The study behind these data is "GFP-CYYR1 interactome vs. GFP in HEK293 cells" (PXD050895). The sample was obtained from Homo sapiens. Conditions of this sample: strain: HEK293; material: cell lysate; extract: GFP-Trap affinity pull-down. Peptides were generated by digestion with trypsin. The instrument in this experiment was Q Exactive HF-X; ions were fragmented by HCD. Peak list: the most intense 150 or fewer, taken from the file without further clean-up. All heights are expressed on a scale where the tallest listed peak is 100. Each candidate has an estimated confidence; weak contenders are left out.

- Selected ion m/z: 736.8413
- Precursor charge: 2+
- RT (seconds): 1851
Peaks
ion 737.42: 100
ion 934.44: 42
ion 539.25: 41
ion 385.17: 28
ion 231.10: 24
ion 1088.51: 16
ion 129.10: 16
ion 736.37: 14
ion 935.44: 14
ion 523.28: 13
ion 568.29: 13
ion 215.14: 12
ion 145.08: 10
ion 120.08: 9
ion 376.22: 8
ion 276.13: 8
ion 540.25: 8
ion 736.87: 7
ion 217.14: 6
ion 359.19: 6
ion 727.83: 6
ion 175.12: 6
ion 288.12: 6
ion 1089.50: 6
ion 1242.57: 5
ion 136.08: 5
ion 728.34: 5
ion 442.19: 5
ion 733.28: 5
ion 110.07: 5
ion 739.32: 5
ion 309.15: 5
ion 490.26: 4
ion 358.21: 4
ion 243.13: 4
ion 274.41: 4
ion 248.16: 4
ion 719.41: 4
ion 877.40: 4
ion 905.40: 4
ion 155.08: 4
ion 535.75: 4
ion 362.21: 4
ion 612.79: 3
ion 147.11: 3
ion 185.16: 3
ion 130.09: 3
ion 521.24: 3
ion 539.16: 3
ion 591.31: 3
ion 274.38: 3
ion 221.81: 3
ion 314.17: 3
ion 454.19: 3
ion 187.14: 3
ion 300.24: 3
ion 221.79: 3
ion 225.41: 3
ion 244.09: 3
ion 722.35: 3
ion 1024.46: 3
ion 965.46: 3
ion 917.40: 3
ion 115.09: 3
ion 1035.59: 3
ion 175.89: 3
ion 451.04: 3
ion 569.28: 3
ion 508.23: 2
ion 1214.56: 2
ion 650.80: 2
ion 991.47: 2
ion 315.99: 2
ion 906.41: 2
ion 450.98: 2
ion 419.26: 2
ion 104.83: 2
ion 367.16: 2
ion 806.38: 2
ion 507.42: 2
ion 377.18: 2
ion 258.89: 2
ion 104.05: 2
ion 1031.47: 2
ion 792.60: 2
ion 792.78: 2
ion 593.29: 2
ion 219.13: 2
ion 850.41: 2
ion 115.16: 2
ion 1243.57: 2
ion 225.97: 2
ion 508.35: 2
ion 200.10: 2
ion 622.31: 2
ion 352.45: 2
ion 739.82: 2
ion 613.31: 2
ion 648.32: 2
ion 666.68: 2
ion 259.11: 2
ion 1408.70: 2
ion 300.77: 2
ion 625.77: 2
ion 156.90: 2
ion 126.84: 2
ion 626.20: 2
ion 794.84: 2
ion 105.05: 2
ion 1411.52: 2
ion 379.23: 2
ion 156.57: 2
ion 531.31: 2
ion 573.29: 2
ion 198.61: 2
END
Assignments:
231.10  y2 +PD
288.12  y3 +G
385.17  y4 +P
442.19  y5 +G
539.25  y6 +P
905.40  y10
568.29  b6
934.44  b10
1088.51  b12 +PG
593.29  b13(2+) +P
367.16  y4-H2O
521.24  y6-H2O
917.40  b10-NH3
535.75  b12-H2O(2+)
612.79  b14-H2O(2+)
727.83  parent-H2O(2+)
155.08  internal GP
309.15  internal PGPG
540.25  y6 13C
569.28  b6 13C
728.34  parent-H2O(2+) 13C
906.41  y10 13C
935.44  b10 13C
Possible peptides:
* AGPARDPGPDPGPGPD (0.90)
Intensity explained: 36%
Neutral mass: 1471.668 Da
Cleavage: one end was not made by the enzyme